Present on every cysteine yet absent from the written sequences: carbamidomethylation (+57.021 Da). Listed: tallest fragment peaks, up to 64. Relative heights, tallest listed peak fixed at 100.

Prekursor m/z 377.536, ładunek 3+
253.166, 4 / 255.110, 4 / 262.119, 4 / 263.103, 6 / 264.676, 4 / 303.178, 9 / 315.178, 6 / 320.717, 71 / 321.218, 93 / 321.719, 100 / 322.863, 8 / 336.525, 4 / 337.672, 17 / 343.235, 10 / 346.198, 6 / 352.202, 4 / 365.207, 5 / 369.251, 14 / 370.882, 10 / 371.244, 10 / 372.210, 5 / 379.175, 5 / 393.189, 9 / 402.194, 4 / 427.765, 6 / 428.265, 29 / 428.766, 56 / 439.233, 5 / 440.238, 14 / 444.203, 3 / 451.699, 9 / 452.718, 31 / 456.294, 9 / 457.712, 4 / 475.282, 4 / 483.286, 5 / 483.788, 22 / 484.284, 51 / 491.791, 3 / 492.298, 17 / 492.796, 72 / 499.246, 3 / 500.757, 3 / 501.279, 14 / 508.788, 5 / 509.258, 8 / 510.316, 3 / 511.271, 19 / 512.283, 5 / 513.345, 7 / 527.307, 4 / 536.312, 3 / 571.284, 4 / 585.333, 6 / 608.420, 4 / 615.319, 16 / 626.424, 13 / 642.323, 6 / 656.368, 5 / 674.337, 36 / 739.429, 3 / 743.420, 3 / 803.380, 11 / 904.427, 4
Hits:
#1 LLTEYAHQR, probability 0.99
Calculated monoisotopic mass: 1129.5880 Da | Bond coverage: 7 of 8 | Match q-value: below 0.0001 | Protein: Serine O-acetyltransferase (MXAN_1572, Q1DBZ9) | Protein's organism: Myxococcus xanthus | Measured neutral mass: 1129.586 Da
What each peak is:
mz,ion
303.178,y2
337.672,y5 2+
393.189,y6-H2O 2+
402.194,y6 2+
440.238,y3
444.203,y7-NH3 2+
452.718,y7 2+
509.258,y8 2+
511.271,y4
674.337,y5
803.380,y6
904.427,y7

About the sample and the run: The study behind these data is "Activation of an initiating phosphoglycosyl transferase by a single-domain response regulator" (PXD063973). Origin (species): Myxococcus xanthus DK 1622. The sample: strain: DK1622 background; material: cells. Protease for the digest: trypsin. The measurements used Orbitrap Exploris 480 as the mass spectrometer and HCD for fragmentation.